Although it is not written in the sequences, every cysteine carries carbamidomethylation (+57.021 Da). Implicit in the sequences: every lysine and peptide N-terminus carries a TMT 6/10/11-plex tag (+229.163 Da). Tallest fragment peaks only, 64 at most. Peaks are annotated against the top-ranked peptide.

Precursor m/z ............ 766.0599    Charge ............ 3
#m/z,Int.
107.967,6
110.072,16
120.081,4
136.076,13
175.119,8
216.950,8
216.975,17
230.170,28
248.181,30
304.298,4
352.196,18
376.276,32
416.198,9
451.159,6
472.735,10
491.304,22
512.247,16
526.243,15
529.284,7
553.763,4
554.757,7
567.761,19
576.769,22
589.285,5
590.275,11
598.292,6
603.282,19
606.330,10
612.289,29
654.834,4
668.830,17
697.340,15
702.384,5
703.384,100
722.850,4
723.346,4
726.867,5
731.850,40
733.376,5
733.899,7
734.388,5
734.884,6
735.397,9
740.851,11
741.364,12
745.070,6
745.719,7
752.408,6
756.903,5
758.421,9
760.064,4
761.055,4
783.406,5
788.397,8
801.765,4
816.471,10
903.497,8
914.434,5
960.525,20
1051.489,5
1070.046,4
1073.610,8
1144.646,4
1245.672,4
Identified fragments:
  376.276 y1+
  491.304 y2+
  606.330 y3+
  703.384 y4+
  352.196 y4++
  816.471 y5+
  903.497 y6+
  960.525 y7+
  1073.610 y8+
  1144.646 y9+
  914.434 b6+
  1051.489 b7+
  526.243 b7++
  576.769 b8++
  612.289 b9++
  668.830 b10++
  697.340 b11++
  740.851 b12++
  756.903 y12-NH3++
  567.761 b8-H2O++
  603.282 b9-H2O++
  731.850 b12-H2O++
  788.397 b13-H2O++
  760.064 prec-H2O+++
  110.072 immonium H
  120.081 immonium F
  230.170 intact tag
Possible sequences:
1. Q[-17.0265]HSDSFHTALGSLPDDK | tentative, 60%
Measured neutral mass: 2295.158 Da

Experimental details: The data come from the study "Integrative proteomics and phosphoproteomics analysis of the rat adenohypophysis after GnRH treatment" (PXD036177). In terms of species, the sample is from Rattus norvegicus. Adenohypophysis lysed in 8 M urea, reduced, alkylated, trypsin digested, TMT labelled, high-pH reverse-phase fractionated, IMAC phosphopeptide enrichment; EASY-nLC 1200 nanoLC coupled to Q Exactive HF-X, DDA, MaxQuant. Conditions of this sample: material: adenohypophysis; multiplexed conditions: negative control and GnRH (gonadorelin) treated. The protease here was trypsin. The peptide ions were fragmented by HCD.